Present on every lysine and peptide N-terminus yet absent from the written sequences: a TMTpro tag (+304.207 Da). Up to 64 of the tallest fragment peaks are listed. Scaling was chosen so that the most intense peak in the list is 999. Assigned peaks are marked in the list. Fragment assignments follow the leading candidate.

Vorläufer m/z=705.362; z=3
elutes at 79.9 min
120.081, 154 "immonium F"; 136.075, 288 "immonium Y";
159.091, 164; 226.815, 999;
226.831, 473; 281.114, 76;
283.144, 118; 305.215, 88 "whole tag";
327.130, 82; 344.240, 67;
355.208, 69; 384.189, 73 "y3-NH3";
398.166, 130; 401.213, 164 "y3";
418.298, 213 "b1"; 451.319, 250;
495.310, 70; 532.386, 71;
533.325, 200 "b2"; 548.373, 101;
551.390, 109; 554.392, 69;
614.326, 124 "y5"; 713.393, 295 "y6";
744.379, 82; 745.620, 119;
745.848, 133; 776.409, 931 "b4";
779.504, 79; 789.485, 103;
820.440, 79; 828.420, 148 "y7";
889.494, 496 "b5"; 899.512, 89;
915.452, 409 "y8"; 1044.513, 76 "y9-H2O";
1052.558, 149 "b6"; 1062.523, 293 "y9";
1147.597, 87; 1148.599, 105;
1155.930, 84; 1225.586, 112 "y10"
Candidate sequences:
1. LDQDLYFSDVNVPT[+27.9949]R | highly likely
Mods: formylation on T14; Formula: C88[13C]7H145N21[15N]2O31; Calculated mass: 2113.0652 Da; Matched intensity: 53%; Bond coverage: 10 of 14; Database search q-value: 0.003; Species: Bdellovibrio bacteriovorus; Stretches of unproven order: Q3-D4, N11-V12, P13-R15

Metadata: Protein digestion was performed with trypsin. The peptides were measured on Orbitrap Fusion Lumos.